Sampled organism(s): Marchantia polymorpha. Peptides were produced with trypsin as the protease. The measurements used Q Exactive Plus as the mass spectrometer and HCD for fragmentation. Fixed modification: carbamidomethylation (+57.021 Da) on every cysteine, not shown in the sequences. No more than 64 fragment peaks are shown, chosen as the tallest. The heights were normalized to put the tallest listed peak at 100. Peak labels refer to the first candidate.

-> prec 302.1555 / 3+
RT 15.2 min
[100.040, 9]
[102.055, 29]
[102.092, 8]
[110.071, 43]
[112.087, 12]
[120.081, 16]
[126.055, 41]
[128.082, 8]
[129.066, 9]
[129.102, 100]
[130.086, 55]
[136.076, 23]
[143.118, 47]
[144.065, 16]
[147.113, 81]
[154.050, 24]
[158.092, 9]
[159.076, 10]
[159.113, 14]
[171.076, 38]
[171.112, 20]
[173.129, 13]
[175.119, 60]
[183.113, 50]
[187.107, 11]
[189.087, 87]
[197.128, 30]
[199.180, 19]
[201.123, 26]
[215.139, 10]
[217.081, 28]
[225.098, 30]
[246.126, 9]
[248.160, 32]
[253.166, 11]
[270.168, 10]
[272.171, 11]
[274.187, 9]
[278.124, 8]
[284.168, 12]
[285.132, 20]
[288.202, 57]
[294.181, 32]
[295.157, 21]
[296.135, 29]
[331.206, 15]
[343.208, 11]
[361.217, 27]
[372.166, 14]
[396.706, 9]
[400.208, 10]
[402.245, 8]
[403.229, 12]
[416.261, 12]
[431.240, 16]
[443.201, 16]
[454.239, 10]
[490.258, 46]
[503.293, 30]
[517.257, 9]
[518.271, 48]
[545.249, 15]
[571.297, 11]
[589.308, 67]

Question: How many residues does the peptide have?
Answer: The peptide has 8 residues.

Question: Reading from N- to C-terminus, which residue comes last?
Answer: That is lysine (K).

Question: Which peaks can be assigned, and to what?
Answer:
147.113: y1
294.181: y2
431.240: y3
518.271: y4
589.308: y5
295.157: y5++
217.081: b2
129.102: y1-H2O
130.086: y1-NH3
571.297: y5-H2O
400.208: y7-H2O++
189.087: a2
278.124: internal ASH-H2O
296.135: internal ASH
372.166: internal SHF
443.201: internal ASHF
102.055: E immonium
110.071: H immonium
120.081: F immonium

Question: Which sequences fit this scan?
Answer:
* SEVASHFK (near certain, 99%)

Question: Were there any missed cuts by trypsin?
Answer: No site was missed.

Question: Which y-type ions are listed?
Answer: y1, y2, y3, y4 and y5.

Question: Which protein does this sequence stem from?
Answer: peptidyl-tRNA hydrolase (AXG93_3017s1200, A0A176WGJ6), residues 210 to 217.